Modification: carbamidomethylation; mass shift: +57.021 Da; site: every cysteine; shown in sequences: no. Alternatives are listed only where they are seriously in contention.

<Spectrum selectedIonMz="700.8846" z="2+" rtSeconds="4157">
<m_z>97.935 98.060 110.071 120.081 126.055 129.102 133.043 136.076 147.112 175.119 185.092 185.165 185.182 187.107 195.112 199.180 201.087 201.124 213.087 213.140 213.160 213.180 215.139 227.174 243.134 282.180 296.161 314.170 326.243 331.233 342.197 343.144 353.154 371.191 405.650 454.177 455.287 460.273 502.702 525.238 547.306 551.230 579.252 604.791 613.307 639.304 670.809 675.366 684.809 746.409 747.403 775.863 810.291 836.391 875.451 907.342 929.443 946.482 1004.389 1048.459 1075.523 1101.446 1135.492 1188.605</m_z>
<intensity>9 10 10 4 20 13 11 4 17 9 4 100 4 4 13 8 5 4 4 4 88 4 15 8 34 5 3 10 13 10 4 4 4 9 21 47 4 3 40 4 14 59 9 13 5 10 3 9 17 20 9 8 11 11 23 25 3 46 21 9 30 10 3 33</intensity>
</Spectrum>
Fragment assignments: a2 (185.165) | b2 (213.160) | y9 (946.482) | int LE (243.134) | y11 (1188.605) | y10 (1075.523) | y8 (875.451) | y7 (746.409) | y1 (147.112) | int LE-CO (215.139) | y5 (547.306) | b3 (326.243) | y1-H2O (129.102) | y3 (331.233) | int LEA (314.170) | y6 (675.366) | int IL (227.174) | int IL-CO (199.180) | int EA (201.087) | b4 (455.287) | int LEA-H2O (296.161) | y4 (460.273)
Candidate: VILEAEAQSEAIK - 99%
Mods: none
Backbone bonds with an ion: 10 of 12
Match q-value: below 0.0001
Organism: Nematostella vectensis
Observed mass: 1399.755 Da
Residues the ladder does not order: V1-I2, A11-I12

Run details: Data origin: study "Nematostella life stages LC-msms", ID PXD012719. The biological source of the sample is Nematostella vectensis. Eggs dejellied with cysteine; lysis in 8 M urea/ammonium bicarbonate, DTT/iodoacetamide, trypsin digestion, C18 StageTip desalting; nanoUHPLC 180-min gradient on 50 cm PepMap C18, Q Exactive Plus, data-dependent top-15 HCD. The digesting enzyme was trypsin. The fragments were produced by HCD.